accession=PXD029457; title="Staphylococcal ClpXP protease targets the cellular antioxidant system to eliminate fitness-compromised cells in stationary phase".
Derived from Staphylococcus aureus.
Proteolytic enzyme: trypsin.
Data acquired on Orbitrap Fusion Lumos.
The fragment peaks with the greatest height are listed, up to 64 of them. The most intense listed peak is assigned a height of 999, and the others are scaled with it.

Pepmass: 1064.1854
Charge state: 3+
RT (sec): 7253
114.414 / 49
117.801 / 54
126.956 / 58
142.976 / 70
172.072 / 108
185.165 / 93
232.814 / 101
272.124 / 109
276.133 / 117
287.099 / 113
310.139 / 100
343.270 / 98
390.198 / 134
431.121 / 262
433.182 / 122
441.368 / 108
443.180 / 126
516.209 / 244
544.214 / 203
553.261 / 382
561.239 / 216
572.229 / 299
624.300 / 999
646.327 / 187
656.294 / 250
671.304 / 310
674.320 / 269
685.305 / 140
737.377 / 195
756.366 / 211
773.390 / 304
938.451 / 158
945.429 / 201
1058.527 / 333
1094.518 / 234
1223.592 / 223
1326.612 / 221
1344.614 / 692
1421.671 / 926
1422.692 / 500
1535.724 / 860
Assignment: QGDM(ox)IIVDGLNGDVIVNPTEDELIAYQDK, 0.99
Precursor error: -1.4 ppm
Matched intensity: 76%
Cleavages seen: 14 of 28
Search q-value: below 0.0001
Measured neutral mass: 3189.534 Da
Stretches of unproven order: Q1-I5, D8-G9, N11-D13, V14-V16, P18-T19, D21-L23, Q27-K29
What each peak is: NG internal (172.07); VDG internal (272.12); NGD internal (287.10); y3+ (390.20); b4-NH3+ (431.12); PTED internal (443.18); b5-NH3+ (544.21); y4+ (553.26); b5+ (561.24); y5+ (624.30); a6+ (646.33); b6-H2O+ (656.29); b6+ (674.32); PTEDEL internal (685.31); y6+ (737.38); b7-NH3+ (756.37); b7+ (773.39); b9+ (945.43); b10+ (1058.53); y9+ (1094.52); y10+ (1223.59); b13-H2O+ (1326.61); b13+ (1344.61); y12+ (1421.67); y13+ (1535.72)